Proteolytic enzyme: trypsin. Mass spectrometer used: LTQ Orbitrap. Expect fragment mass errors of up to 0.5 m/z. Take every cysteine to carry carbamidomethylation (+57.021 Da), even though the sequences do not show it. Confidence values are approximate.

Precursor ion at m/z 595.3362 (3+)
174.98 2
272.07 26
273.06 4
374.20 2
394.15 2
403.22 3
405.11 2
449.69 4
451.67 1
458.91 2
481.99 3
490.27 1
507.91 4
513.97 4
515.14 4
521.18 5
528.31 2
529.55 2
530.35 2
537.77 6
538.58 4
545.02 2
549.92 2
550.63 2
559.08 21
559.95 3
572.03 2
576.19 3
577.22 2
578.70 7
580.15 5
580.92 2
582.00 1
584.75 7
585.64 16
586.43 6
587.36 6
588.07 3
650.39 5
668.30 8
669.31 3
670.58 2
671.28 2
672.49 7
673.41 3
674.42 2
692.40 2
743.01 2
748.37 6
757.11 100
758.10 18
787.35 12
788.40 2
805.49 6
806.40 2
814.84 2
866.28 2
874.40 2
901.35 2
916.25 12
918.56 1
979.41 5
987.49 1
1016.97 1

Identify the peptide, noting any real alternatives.
RKPEQVQIHAPVEPR, probability 99%

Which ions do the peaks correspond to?
174.98 (y1+) | 272.07 (y2+) | 403.22 (y7++) | 559.08 (b9++) | 585.64 (b10-H2O++ or b10-NH3++) | 650.39 (y6-H2O+) | 668.30 (y6+) | 669.31 (y6+ 13C) | 757.11 (b13++) | 787.35 (y7-H2O+) | 788.40 (y7-H2O+ 13C) | 866.28 (b7+) | 979.41 (b8+)